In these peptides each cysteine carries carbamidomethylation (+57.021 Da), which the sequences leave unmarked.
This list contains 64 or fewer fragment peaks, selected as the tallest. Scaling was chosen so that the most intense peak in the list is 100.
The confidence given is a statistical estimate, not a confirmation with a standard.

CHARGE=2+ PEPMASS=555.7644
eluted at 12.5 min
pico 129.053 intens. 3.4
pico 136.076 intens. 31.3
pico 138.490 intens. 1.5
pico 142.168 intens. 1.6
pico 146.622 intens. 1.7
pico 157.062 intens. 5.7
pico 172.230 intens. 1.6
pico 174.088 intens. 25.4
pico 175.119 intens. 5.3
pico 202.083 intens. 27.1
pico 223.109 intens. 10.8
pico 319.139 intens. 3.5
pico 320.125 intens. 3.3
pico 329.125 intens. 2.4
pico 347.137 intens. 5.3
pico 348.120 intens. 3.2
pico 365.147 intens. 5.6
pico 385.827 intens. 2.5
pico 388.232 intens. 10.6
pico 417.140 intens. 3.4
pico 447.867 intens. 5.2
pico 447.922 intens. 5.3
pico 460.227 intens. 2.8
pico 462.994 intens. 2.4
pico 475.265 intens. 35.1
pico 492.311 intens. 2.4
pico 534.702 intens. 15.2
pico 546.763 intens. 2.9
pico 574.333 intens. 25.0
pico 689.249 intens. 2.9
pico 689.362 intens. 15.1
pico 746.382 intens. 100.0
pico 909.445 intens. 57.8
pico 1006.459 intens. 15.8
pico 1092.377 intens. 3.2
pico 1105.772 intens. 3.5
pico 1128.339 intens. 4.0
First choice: NSYGDVSGGVR
Conf.: secure
Close rivals: -
Monoisotopic mass: 1109.5102 Da
Error: +3.7 ppm
Explained intensity: 77%
Cleavages seen: 7 of 10
Protein: Actin-binding LIM protein 1 (ABLIM1, O14639)
Measured neutral mass: 1109.514 Da
Ion assignments:
136.076 imm Y
174.088 a2
175.119 y1
202.083 b2
347.137 b3-H2O
348.120 b3-NH3
365.147 b3
388.232 y4
475.265 y5
546.763 prec-H2O++
574.333 y6
689.362 y7
746.382 y8
909.445 y9

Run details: The sample was obtained from Homo sapiens. The method of fragmentation was HCD.